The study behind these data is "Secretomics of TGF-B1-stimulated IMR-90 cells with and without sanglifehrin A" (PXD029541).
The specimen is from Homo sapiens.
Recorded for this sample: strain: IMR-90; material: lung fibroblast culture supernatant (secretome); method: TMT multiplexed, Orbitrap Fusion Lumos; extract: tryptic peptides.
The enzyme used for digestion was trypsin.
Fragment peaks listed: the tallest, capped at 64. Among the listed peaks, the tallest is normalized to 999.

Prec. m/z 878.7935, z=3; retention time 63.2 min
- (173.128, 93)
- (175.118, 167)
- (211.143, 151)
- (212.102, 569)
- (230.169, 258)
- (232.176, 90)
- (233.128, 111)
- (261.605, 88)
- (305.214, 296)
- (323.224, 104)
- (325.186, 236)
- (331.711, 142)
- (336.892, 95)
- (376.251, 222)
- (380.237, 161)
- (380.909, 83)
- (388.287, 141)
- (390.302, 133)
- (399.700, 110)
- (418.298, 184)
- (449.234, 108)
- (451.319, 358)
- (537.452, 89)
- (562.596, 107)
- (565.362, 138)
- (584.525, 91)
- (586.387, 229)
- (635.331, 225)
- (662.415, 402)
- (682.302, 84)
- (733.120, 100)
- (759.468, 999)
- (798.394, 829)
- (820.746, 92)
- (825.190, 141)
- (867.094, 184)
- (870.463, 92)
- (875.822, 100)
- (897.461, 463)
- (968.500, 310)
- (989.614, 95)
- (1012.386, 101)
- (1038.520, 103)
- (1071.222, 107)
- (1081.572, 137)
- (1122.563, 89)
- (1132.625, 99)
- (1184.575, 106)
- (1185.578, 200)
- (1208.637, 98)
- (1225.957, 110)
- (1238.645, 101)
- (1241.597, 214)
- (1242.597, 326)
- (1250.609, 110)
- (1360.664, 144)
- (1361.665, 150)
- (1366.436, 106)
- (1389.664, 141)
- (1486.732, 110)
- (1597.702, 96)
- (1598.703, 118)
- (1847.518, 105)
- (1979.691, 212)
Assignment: (+304.21)-GESGYVASEGFPNLYPPNK(+304.21) (99%)
Monoisotopic mass: 2633.3623 Da | Precursor mass error: -1.4 ppm | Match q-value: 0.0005 | Protein: Procollagen C-endopeptidase enhancer 1 (PCOLCE, Q15113) | Location: 43-61 | Organism: Homo sapiens
Matched peaks: cleaved tag = 305.21, internal PNL = 325.19, y3^2 = 331.71, y4^2 = 380.24, y1 = 451.32, y2 = 565.36, b4 = 635.33, y3 = 662.42, y4 = 759.47, b5 = 798.39, b6 = 897.46, b7 = 968.50, y7-NH3 = 1132.63, b9 = 1184.58, b10 = 1241.60, b10 13C = 1242.60